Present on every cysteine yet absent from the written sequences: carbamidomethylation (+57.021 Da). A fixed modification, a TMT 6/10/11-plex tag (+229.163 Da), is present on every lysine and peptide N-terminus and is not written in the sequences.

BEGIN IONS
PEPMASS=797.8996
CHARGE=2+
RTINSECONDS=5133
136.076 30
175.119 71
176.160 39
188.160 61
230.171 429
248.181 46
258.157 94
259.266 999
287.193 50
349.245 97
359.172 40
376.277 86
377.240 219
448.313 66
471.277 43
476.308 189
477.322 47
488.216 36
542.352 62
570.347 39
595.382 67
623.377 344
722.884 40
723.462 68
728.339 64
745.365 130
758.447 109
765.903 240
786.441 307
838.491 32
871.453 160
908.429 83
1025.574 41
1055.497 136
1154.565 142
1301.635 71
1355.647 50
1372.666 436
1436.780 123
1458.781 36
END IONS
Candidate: FVFYPFNEM(ox)R
Estimated confidence: very strong, 99%
Mods: oxidation on M9
Molecular formula: C74[13C]4H108N15[15N]O18S
Theoretical neutral mass: 1593.7853 Da
Precursor mass error: -0.4 ppm
Intensity explained: 52%
Bond coverage: 5 of 9
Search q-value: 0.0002
Species: Bacillus subtilis
Stretches of unproven order: P5-M9
Peak annotations: 136.076 is immonium Y, 175.119 is y1, 230.171 is cleaved tag, 258.157 is y2-CH4SO, 349.245 is a1, 359.172 is int(PFN), 377.240 is b1, 448.313 is a2, 476.308 is b2, 488.216 is int(PFNE), 595.382 is a3, 623.377 is b3, 745.365 is y6-CH4SO, 758.447 is a4, 765.903 is parent-CH4SO^2, 786.441 is b4, 908.429 is y7-CH4SO, 1055.497 is y8-CH4SO, 1154.565 is y9-CH4SO

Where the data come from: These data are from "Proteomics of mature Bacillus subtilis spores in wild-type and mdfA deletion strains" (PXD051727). Sample from Bacillus subtilis PY79. Experimental condition: strain: PY79; material: mature spores; extract: high pH reversed-phase peptide fraction; fraction: 7. enzyme=trypsin. Analysis was carried out on Orbitrap Fusion.